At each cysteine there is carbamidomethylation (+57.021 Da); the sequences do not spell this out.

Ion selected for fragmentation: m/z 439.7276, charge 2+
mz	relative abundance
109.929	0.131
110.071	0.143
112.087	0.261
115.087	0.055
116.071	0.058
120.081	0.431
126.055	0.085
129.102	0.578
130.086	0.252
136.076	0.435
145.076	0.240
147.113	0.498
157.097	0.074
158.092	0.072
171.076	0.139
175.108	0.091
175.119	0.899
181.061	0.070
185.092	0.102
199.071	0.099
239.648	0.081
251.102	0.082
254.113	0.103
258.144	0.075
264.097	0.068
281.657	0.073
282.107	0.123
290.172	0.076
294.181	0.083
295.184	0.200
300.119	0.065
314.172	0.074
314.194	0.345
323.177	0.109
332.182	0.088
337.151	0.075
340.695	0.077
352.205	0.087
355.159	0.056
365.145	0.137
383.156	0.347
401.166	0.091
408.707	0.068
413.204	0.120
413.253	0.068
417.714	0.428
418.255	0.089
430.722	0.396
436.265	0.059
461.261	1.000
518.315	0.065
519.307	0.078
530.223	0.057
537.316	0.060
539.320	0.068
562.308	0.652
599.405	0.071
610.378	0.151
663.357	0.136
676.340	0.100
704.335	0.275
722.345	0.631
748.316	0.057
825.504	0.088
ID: [Gln->pyro-Glu]-QSTTFRR (98%)
Chemical formula: C37H59N13O12
Monoisotopic mass: 877.4406 Da
Precursor mass error: +0.0 ppm
Matched intensity: 49%
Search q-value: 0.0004
Organism: Homo sapiens
Matched peaks: 175.12 y1+ | 290.17 y4++ | 340.70 y5++ | 199.07 b2+ | 300.12 b3+ | 401.17 b4+ | 704.34 b6+ | 158.09 y1-NH3+ | 314.19 y2-NH3+ | 461.26 y3-NH3+ | 562.31 y4-NH3+ | 281.66 y4-NH3++ | 663.36 y5-NH3+ | 332.18 y5-NH3++ | 181.06 b2-H2O+ | 282.11 b3-H2O+ | 383.16 b4-H2O+ | 530.22 b5-H2O+ | 171.08 a2+ | 676.34 a6+ | 430.72 parent-H2O++ | 112.09 imm R-NH3 | 120.08 imm F

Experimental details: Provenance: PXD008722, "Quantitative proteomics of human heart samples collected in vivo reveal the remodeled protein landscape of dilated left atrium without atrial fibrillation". This sample is of Homo sapiens origin. Protein cleavage by trypsin. Which instrument and fragmentation? Q Exactive and HCD.